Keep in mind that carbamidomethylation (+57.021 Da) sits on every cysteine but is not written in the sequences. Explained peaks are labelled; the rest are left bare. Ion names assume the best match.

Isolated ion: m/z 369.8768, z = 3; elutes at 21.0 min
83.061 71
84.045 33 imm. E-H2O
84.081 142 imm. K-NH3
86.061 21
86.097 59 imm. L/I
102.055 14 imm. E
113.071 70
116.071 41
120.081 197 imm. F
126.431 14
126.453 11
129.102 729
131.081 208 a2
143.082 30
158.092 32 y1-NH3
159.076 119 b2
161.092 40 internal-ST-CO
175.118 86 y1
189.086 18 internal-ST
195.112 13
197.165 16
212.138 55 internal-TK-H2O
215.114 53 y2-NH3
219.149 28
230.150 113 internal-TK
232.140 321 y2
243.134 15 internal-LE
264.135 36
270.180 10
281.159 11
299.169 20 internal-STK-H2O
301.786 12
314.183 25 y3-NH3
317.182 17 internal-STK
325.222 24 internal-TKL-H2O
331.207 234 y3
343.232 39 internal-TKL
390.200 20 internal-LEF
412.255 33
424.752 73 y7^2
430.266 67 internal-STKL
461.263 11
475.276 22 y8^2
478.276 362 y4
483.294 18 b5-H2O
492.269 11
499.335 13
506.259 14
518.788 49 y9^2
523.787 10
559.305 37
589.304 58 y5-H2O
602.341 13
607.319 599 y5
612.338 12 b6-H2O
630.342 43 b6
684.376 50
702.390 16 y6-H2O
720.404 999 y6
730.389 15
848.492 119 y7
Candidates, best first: {"ASTKLEFVGR": 0.99}
Chemical formula: C49H82N14O15
Share of listed intensity explained: 77%
Cleavages seen: 9 of 9
Taxon: Sordaria macrospora

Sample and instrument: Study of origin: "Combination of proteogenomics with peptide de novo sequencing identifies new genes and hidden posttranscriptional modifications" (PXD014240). The material is from Sordaria macrospora. The digesting enzyme was trypsin.